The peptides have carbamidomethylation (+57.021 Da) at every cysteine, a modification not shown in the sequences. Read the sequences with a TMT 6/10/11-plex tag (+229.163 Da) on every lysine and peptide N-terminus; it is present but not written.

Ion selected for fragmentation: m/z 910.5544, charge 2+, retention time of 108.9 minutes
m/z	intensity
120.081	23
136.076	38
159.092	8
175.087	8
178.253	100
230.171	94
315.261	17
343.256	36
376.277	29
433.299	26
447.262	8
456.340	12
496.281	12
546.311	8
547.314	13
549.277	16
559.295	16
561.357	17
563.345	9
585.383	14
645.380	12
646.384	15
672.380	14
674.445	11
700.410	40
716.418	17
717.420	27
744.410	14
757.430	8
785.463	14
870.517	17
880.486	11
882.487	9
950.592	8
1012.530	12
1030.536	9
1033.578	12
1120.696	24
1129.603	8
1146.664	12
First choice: LIEN(+0.98)GIYLIQGK (confidence 99%)
Formula: C79[13C]8H144N16[15N]2O23
Monoisotopic mass: 1819.0861 Da
Error: +4.5 ppm
Cleavages seen: 11 of 11
From protein: Aconitate hydratase domain protein (Dhaf_1133, B8FZW9)
Organism: Desulfitobacterium hafniense
Observed mass: 1819.094 Da
Peak annotations: {"Imm-Y": 136.08, "intact tag": 230.17, "a1": 315.26, "b1": 343.26, "y1": 376.28, "y2": 433.30, "int. GIYL": 447.26, "b2": 456.34, "y3": 561.36, "b3": 585.38, "y4": 674.45, "b4": 700.41, "b5": 757.43, "b6": 870.52, "y6": 950.59, "b7": 1033.58, "y8": 1120.70, "b8": 1146.66}

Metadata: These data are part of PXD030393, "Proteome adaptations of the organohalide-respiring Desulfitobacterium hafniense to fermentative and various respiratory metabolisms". Organism of origin: Desulfitobacterium hafniense DCB-2. Conditions of this sample: strain: DCB-2; material: cells; extract: OFF-Gel peptide fraction; fraction: 01. Enzymatic digestion was performed using trypsin. Fragmentation by HCD; spectra measured on Orbitrap Fusion Lumos.